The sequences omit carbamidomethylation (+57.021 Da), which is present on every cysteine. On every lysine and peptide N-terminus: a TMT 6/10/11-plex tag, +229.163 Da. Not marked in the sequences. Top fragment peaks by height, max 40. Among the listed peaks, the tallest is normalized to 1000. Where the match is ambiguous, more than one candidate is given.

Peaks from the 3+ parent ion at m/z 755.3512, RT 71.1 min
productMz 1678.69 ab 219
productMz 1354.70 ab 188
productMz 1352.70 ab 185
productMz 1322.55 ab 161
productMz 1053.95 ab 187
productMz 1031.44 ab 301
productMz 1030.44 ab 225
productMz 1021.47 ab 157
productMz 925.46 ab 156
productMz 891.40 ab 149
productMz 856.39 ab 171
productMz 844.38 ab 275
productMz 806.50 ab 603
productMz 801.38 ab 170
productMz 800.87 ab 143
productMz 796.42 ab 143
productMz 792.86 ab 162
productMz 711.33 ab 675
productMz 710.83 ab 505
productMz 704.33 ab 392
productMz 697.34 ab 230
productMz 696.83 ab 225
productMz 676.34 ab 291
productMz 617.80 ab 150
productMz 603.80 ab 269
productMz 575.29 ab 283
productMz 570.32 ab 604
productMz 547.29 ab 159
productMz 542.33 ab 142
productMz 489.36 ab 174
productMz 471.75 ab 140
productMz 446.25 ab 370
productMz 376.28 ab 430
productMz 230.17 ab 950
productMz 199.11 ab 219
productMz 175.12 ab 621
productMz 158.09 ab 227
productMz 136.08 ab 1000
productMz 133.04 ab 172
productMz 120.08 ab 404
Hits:
1. SGGRPEEYEGEYQCFAR - 90%
Modifications: only the fixed ones; Theoretical neutral mass: 2263.0167 Da; Mass error: +6.7 ppm; Bond coverage: 5 of 16; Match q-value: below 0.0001; Protein match: Neurofascin (Nfasc, Q810U3); Residues: 105-121; Organism: Mus musculus; Precursor neutral mass: 2263.032 Da
Ions assigned: imm. F 120.08 | imm. C(cam) 133.04 | imm. Y 136.08 | y1-NH3 158.09 | y1 175.12 | intact tag 230.17 | b7^2 471.75 | b4-NH3 570.32 | b9^2 617.80 | b11^2 710.83 | b11^2 13C 711.33 | b6-NH3 796.42 | y6 844.38 | b13^2 856.39 | b7-NH3 925.46 | y8 1030.44 | y10 1322.55

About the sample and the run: The sample is from Mus musculus. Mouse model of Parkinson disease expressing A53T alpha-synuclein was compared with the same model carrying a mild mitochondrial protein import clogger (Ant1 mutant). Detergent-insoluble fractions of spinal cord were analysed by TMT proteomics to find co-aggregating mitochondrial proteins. Protease for the digest: trypsin. MS/MS acquired on Orbitrap Fusion Lumos.